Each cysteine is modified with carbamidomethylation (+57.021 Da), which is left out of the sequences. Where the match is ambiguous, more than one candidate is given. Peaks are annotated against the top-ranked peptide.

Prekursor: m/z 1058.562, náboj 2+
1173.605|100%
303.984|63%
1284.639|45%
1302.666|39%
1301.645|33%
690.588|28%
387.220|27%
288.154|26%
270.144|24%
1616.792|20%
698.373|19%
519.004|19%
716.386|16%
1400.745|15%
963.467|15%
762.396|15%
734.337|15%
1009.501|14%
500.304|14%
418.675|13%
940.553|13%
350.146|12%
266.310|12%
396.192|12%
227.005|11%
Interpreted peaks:
* 270.144 = b3-H2O
* 288.154 = b3
* 387.220 = b4
* 500.304 = b5
* 698.373 = b7-H2O
* 716.386 = b7
* 963.467 = y9
* 1173.605 = y11
* 1284.639 = y12-NH3
* 1301.645 = y12
* 1400.745 = y13
* 1616.792 = y15
Likeliest peptide: SSLVLDTVQPITQTEATQGK (90%)
PTMs: none | Formula: C90H154N24O34 | Calculated mass: 2115.1059 Da | Matched intensity: 57% | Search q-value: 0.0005 | Observed mass: 2115.109 Da | Residues the ladder does not order: S1-L3, D6-T7, P10-I11, T12-K20

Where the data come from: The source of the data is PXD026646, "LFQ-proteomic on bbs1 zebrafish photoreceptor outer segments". Organism of origin: Danio rerio. The sample: material: photoreceptor outer segments (retina); genotype: wild type sibling; time: adult, 5 months; extract: sucrose gradient enriched outer segments. Proteolytic enzyme: trypsin. Tandem mass spectra were obtained on Q Exactive HF by means of HCD fragmentation.